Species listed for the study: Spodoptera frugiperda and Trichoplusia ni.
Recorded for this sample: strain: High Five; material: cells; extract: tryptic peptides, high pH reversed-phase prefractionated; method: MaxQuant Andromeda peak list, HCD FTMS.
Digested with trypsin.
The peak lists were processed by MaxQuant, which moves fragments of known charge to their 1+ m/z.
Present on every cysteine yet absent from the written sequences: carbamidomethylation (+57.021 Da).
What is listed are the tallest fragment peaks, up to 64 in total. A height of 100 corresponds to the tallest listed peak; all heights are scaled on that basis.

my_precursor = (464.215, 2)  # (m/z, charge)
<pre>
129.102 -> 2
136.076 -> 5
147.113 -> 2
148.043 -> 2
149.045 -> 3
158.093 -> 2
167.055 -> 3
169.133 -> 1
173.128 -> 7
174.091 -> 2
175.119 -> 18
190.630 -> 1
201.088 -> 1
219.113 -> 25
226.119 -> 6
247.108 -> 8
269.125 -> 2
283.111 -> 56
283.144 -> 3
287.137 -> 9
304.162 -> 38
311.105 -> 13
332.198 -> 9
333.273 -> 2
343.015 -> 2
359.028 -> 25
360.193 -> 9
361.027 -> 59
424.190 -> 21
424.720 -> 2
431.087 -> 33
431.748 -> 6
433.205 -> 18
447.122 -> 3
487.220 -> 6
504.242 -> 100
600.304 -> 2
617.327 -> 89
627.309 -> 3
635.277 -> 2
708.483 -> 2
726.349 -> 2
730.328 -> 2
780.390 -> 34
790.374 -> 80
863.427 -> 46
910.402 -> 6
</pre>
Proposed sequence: M[Oxidation]YIAEER
Assignment confidence: 99%
Molecular formula: C39H62N10O14S; Explained intensity: 56%; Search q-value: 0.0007; Order not fixed by the main ion series: none
Marked peaks: 175.119 -> y1 +R | 304.162 -> y2 +E | 433.205 -> y3 +E | 504.242 -> y4 +A | 617.327 -> y5 +I | 780.390 -> y6 +Y | 311.105 -> b2 +M[Oxidation]Y | 424.190 -> b3 +I | 158.093 -> y1-NH3 | 287.137 -> y2-NH3 | 487.220 -> y4-NH3 | 600.304 -> y5-NH3 | 247.108 -> b2-CH4SO | 360.193 -> b3-CH4SO | 283.111 -> a2 | 201.088 -> int AE | 136.076 -> immonium Y